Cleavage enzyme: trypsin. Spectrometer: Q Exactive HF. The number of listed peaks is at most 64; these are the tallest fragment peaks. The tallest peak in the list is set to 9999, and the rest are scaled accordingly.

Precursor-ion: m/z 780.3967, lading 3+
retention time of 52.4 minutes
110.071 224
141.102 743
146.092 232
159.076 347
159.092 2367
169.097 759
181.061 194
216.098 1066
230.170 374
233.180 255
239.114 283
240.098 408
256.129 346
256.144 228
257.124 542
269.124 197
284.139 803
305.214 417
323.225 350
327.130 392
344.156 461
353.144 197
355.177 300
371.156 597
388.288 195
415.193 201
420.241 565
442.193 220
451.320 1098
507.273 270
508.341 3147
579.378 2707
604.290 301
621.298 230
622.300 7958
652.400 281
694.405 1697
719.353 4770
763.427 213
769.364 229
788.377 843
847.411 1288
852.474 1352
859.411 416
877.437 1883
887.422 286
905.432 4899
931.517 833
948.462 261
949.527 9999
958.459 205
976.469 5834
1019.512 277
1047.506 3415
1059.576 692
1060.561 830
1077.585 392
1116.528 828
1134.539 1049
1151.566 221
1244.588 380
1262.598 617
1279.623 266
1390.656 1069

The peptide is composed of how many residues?
17 residues in total.

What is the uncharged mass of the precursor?
By the relation M = (m/z − 1.00728) × 3, M is 2338.168 Da.

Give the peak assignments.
[(451.32, "y1"), (508.34, "y2"), (579.38, "y3"), (694.41, "y4"), (852.47, "y6"), (949.53, "y7"), (1077.59, "y8"), (420.24, "b1"), (507.27, "b2"), (622.30, "b3"), (719.35, "b4"), (905.43, "b5"), (976.47, "b6"), (1047.51, "b7"), (1134.54, "b8"), (1262.60, "b9"), (1390.66, "b10"), (763.43, "y5-H2O"), (931.52, "y7-H2O"), (1059.58, "y8-H2O"), (1060.56, "y8-NH3"), (604.29, "b3-H2O"), (887.42, "b5-H2O"), (958.46, "b6-H2O"), (1116.53, "b8-H2O"), (1244.59, "b9-H2O"), (877.44, "a5"), (1019.51, "a7"), (141.10, "internal PA-CO"), (159.08, "internal AS"), (169.10, "internal PA"), (216.10, "internal SQ"), (256.13, "internal PAS"), (256.14, "internal PW-CO"), (257.12, "internal QQ"), (284.14, "internal PW"), (344.16, "internal SQQ"), (355.18, "internal PWA"), (371.16, "internal PASD"), (415.19, "internal ASQQ"), (442.19, "internal PASDA"), (159.09, "Imm-W"), (305.21, "tag ion")]

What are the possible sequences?
[TMTpro]-N[Deamidated]SDPWAASQQPASDAGK[TMTpro]
Confidence: almost certain, 99%

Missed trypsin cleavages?
None present.

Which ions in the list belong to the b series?
b1, b2, b3, b4, b5, b6, b7, b8, b9 and b10.

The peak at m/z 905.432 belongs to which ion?
What appears at m/z 905.432 is b5, namely the first 5 residues (NSDPW), charge 1+.